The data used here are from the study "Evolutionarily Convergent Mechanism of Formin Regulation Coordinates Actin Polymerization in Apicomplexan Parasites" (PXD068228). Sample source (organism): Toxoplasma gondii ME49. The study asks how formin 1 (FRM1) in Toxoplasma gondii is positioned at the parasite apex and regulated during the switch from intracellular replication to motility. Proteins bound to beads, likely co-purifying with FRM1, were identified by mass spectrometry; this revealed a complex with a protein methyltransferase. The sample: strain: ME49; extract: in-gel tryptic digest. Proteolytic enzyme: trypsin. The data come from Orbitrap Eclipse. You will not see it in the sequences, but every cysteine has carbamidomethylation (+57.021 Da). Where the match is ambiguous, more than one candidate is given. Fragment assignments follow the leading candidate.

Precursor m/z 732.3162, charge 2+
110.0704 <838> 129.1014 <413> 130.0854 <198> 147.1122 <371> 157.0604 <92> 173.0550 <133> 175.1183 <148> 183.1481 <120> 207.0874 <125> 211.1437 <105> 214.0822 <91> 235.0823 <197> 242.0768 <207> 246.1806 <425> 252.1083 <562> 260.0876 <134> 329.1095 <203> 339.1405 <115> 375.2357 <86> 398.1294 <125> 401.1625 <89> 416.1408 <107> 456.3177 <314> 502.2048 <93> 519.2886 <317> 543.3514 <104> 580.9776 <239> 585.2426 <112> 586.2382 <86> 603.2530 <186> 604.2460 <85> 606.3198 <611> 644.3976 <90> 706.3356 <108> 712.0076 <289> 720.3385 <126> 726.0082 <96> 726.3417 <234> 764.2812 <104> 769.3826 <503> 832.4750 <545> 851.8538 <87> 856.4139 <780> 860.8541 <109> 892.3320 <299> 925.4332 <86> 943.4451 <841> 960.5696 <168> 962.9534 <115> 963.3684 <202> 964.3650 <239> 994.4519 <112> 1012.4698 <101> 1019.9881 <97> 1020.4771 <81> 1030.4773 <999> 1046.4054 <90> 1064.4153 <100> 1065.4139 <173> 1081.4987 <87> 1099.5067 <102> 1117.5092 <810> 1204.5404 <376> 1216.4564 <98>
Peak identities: [(175.1183, "y1"), (375.2357, "y3"), (519.2886, "y5"), (606.3198, "y6"), (769.3826, "y7"), (856.4139, "y8"), (943.4451, "y9"), (1030.4773, "y10"), (1117.5092, "y11"), (1204.5404, "y12"), (173.0550, "b2"), (260.0876, "b3"), (925.4332, "y9-H2O"), (1012.4698, "y10-H2O"), (1099.5067, "y11-H2O"), (242.0768, "b3-H2O"), (329.1095, "b4-H2O"), (416.1408, "b5-H2O")]
What it could be:
* DGSSSSSSYSGSSLR	very strong
Mods: none | Elemental formula: C56H90N18O28 | Share of listed intensity explained: 43% | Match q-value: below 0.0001 | From protein: WW domain protein (TGME49_306220, A0A125YQ80) | Location: 597-611 | Taxon: Toxoplasma gondii | Precursor neutral mass: 1462.618 Da